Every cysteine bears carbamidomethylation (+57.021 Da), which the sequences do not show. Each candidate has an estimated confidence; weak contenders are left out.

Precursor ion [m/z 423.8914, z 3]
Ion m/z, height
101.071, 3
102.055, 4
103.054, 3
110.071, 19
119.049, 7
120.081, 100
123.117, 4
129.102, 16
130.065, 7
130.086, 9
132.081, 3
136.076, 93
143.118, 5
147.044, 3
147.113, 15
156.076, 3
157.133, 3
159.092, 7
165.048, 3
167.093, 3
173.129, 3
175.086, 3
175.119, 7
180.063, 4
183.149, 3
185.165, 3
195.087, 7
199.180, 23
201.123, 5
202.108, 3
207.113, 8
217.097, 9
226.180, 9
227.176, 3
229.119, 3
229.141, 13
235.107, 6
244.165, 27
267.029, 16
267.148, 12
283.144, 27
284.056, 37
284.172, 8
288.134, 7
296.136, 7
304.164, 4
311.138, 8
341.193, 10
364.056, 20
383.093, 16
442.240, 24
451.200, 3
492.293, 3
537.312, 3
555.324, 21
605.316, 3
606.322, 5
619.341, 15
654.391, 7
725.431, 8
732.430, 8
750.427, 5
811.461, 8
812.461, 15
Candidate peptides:
1. YFFSAVLTGHK - confident, 99%
Modified residues: none
Chemical formula: C62H88N14O15
Calculated mass: 1268.6554 Da
Precursor error: -2.3 ppm
Matched intensity: 58%
Bond coverage: 9 of 10
Source protein: EMILIN-1-A (emilin1a, F1QC17)
Location: 915-925
Organism: Danio rerio
Observed mass: 1268.652 Da
Order taken from the database: Y1-F2
Marked peaks:
  120.081 imm. F
  136.076 imm. Y
  283.144 a2
  442.240 y4
  555.324 y5
  110.071 imm. H
  129.102 y1-H2O
  147.113 y1
  812.461 y8
  267.148 y2-NH3
  341.193 y3
  130.086 y1-NH3
  217.097 internal-FS-H2O
  725.431 y7
  284.172 y2
  207.113 internal-FS-CO
  311.138 b2
  195.087 internal-GH
  654.391 y6
  296.136 internal-TGH
  235.107 internal-FS
  537.312 y5-H2O
  167.093 internal-GH-CO

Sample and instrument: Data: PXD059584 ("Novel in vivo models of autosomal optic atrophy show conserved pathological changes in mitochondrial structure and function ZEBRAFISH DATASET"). Origin (species): Danio rerio. Sample details: material: larval heads. Proteins were cut into peptides with trypsin. Mass spectrometer used: Q Exactive. Multiply charged fragments may be listed at their singly charged m/z, since the data were charge-deconvoluted.